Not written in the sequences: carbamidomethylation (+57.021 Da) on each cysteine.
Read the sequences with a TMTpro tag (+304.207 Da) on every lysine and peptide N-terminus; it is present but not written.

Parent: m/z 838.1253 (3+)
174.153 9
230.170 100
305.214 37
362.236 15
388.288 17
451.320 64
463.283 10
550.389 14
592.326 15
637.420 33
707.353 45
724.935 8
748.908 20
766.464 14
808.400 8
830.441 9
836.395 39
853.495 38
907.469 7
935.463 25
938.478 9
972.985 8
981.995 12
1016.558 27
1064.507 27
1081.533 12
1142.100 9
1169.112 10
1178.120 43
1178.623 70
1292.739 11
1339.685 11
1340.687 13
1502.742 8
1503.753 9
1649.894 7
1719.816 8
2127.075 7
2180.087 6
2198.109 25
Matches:
  GTEDEVEKYSESVK (0.99)
Formula: C91[13C]21H181N19[15N]6O38; Explained intensity: 56%; Bond coverage: 13 of 13; Organism: Homo sapiens
Labelled peaks: 451.320: y1 +K, 550.389: y2 +V, 637.420: y3 +S, 766.464: y4 +E, 853.495: y5 +S, 1016.558: y6 +Y, 724.935: y7++ +K, 362.236: b1 +G, 463.283: b2 +T, 592.326: b3 +E, 707.353: b4 +D, 836.395: b5 +E, 935.463: b6 +V, 1064.507: b7 +E, 748.908: b8++ +K, 830.441: b9++ +Y, 938.478: b11++ +SE, 981.995: b12++ +S, 972.985: b12-H2O++, 808.400: a5, 907.469: a6, 305.214: intact tag

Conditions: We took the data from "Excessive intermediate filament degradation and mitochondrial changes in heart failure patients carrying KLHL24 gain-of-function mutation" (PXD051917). Species: Homo sapiens. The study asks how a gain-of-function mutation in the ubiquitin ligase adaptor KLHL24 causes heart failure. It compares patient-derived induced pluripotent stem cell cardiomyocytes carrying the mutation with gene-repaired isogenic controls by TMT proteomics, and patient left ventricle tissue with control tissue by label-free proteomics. Enzyme: trypsin. Precursors were fragmented using HCD; instrument: Orbitrap Exploris 480.